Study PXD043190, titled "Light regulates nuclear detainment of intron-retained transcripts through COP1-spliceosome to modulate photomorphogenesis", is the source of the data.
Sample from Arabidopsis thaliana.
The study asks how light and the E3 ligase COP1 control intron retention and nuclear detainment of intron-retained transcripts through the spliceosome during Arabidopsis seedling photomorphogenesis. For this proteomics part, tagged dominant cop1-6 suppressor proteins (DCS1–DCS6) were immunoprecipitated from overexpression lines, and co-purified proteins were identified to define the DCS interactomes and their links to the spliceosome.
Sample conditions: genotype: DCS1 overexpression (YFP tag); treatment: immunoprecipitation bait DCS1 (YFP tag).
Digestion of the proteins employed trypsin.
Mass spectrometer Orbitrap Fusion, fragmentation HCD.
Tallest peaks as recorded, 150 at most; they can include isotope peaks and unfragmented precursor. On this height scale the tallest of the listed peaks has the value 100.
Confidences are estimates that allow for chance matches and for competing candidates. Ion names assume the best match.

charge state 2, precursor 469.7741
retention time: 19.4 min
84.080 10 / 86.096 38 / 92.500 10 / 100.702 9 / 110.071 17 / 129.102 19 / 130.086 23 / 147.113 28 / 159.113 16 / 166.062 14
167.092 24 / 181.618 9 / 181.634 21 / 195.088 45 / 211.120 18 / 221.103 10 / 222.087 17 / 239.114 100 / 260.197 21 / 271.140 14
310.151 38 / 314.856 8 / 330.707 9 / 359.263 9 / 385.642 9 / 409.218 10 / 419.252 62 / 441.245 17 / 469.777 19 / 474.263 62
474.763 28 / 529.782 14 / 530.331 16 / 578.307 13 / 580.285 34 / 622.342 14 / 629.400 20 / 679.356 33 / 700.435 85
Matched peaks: y1 147.113, y2 260.197, y3 359.263, y5 530.331, y6 629.400, y7 700.435, y8(2+) 419.252, b2 239.114, b3 310.151, b4 409.218, b6 580.285, b7 679.356, y1-H2O 129.102, y1-NH3 130.086, b2-H2O 221.103, a2 211.120, precursor(2+) 469.777, int(VGN) 271.140, imm. K-NH3 84.080, imm. L/I 86.096, imm. H 110.071
Candidates, best first:
- THAVGNVLK: 99%
Modifications: none
Bonds covered: 7 of 8
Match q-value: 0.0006
Termini: one end was not made by the enzyme